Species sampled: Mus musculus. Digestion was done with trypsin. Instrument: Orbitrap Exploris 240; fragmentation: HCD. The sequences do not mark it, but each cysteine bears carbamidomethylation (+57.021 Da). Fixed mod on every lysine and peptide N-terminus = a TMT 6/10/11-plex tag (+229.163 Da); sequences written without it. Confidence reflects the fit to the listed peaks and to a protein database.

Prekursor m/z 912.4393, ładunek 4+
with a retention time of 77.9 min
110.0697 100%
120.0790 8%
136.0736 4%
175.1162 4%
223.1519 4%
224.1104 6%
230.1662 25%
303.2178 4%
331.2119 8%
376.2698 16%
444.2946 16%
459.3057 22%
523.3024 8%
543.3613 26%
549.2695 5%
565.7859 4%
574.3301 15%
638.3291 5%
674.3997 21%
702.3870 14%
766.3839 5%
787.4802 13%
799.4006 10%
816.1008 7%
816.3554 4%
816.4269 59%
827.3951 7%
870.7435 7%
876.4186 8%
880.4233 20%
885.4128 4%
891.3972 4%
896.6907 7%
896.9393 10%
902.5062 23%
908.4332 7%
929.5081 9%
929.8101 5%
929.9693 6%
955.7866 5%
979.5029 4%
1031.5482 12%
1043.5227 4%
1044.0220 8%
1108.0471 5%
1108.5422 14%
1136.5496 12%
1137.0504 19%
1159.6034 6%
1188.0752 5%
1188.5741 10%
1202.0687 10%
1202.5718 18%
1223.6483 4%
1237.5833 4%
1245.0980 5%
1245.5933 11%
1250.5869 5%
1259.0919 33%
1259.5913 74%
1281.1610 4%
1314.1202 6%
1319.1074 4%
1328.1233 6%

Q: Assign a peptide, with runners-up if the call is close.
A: TLVMLDEQGEQLDRVEEGMNHINQDM[Oxidation]K
Confidence in the match: confident

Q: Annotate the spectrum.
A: 376.2698 [y1], 523.3024 [y2], 638.3291 [y3], 766.3839 [y4], 880.4233 [y5], 565.7859 [y7(2+)], 331.2119 [b1], 444.2946 [b2], 543.3613 [b3], 674.3997 [b4], 787.4802 [b5], 902.5062 [b6], 1031.5482 [b7], 1159.6034 [b8], 1043.5227 [b16(2+)], 1108.0471 [b17(2+)], 1136.5496 [b18(2+)], 1202.0687 [b19(2+)], 1259.0919 [b20(2+)], 885.4128 [b21(3+)], 459.3057 [y2-CH4SO], 574.3301 [y3-CH4SO], 702.3870 [y4-CH4SO], 816.4269 [y5-CH4SO], 929.5081 [y6-CH4SO], 1250.5869 [b20-NH3(2+)], 1319.1074 [b21-NH3(2+)], 303.2178 [a1], 110.0697 [imm(H)], 230.1662 [cleaved tag], 1044.0220 [b16(2+) isotope], 1108.5422 [b17(2+) isotope], 1137.0504 [b18(2+) isotope], 1202.5718 [b19(2+) isotope], 1259.5913 [b20(2+) isotope]